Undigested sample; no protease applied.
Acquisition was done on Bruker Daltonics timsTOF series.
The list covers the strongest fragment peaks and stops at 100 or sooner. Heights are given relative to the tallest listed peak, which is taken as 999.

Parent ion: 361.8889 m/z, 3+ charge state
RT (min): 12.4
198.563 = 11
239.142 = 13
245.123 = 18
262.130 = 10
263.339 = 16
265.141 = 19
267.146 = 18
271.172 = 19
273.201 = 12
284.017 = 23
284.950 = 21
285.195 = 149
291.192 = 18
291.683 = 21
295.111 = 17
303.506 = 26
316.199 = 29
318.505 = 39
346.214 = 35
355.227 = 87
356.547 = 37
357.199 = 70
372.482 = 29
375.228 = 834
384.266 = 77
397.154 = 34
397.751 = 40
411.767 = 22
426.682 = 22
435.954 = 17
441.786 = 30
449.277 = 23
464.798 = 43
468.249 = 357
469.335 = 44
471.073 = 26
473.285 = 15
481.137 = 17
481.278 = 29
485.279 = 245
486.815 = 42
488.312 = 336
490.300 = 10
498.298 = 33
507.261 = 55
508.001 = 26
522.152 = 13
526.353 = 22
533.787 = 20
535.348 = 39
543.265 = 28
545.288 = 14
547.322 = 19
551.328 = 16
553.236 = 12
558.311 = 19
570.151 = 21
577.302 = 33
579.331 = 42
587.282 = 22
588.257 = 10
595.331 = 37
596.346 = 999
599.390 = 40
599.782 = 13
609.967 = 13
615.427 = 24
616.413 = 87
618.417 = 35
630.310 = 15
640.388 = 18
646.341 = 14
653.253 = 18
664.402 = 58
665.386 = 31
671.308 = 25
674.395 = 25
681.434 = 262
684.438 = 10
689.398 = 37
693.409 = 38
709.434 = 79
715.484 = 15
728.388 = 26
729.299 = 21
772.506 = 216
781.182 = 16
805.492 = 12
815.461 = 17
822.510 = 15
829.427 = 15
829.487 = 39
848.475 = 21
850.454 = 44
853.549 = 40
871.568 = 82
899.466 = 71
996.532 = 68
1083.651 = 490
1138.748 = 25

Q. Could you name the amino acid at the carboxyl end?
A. Arginine, symbol R.

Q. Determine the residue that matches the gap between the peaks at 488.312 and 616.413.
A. For a gap of 128.101, the match is lysine (K), with residue mass 128.095.

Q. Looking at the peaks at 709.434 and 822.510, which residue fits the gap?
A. For a gap of 113.076, the match is leucine or isoleucine (L/I), with residue mass 113.084.

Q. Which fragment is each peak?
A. [(375.228, "y3"), (488.312, "y4"), (616.413, "y5"), (772.506, "y6"), (871.568, "y7"), (291.192, "y7^3+"), (486.815, "y8^2+"), (468.249, "b4"), (596.346, "b5"), (709.434, "b6"), (355.227, "b6^2+"), (822.510, "b7"), (411.767, "b7^2+"), (245.123, "y2-17"), (599.390, "y5-17"), (853.549, "y7-18"), (579.331, "b5-17"), (346.214, "b6-18^2+"), (805.492, "b7-17"), (681.434, "a6"), (1083.651, "parent"), (285.195, "int(RK)"), (384.266, "int(VRK)")]

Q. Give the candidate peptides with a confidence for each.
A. [Gln->pyro-Glu]-QTVRKILSR
How sure: very high
Other candidates: -